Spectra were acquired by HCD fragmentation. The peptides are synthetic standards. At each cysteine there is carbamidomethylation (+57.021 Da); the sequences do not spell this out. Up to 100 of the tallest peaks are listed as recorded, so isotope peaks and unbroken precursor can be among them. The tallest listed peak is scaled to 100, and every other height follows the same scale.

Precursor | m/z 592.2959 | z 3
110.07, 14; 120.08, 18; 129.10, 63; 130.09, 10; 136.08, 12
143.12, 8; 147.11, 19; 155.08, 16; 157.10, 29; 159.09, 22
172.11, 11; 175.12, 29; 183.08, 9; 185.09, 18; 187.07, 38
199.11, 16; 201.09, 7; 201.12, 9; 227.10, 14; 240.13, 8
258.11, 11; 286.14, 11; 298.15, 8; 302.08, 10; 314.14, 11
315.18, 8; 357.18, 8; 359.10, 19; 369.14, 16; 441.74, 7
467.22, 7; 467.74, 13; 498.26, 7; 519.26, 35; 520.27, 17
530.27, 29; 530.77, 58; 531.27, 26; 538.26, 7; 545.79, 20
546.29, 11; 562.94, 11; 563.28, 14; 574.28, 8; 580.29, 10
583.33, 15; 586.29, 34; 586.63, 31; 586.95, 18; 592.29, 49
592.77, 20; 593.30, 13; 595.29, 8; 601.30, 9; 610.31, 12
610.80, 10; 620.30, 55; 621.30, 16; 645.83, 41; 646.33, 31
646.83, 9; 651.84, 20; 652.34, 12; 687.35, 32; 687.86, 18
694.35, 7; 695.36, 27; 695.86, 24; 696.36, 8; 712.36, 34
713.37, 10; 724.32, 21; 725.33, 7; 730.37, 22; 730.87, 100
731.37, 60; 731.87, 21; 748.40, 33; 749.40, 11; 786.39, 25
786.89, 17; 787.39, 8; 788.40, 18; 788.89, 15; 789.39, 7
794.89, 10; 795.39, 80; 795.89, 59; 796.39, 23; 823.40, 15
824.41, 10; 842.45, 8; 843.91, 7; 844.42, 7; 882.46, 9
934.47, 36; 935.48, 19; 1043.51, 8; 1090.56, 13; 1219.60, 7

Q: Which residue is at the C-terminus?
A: R = arginine.

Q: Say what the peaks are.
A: 159.09 [immonium W] | 172.11 [a2+] | 175.12 [y1+] | 183.08 [b2-NH3+] | 258.11 [internal AGE] | 286.14 [internal GEV] | 357.18 [internal AGEV] | 369.14 [b4-NH3+] | 467.22 [b5-H2O+] | 467.74 [y7++] | 538.26 [b6-H2O+] | 545.79 [y9++] | 546.29 [y9++ iso1] | 586.29 [parent-H2O+++] | 586.63 [parent-H2O+++ iso1] | 592.29 [parent+++] | 601.30 [y10-H2O++] | 610.31 [y10++] | 610.80 [y10++ iso1] | 620.30 [y5+] | 621.30 [y5+ iso1] | 645.83 [y11++] | 646.33 [y11++ iso1] | 646.83 [y11++ iso2] | 695.36 [y12++] | 695.86 [y12++ iso1] | 696.36 [y12++ iso2] | 724.32 [b8-H2O+] | 725.33 [b8-H2O+ iso1] | 748.40 [y6+] | 749.40 [y6+ iso1] | 788.40 [y14++] | 788.89 [y14++ iso1] | 789.39 [y14++ iso2] | 823.40 [b9-H2O+] | 824.41 [b9-H2O+ iso1] | 934.47 [y7+] | 935.48 [y7+ iso1] | 1090.56 [y9+] | 1219.60 [y10+]

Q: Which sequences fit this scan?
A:
  QAGEVAEGVWKTSQER (almost certain)

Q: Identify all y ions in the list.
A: y1, y5, y6, y7, y9, y10, y11, y12 and y14.

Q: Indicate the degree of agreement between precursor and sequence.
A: Theory gives m/z 592.2955; the error is then +0.7 ppm.

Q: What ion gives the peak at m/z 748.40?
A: m/z 748.40 is identified as y6+, representing the last 6 residues (KTSQER), charge 1+.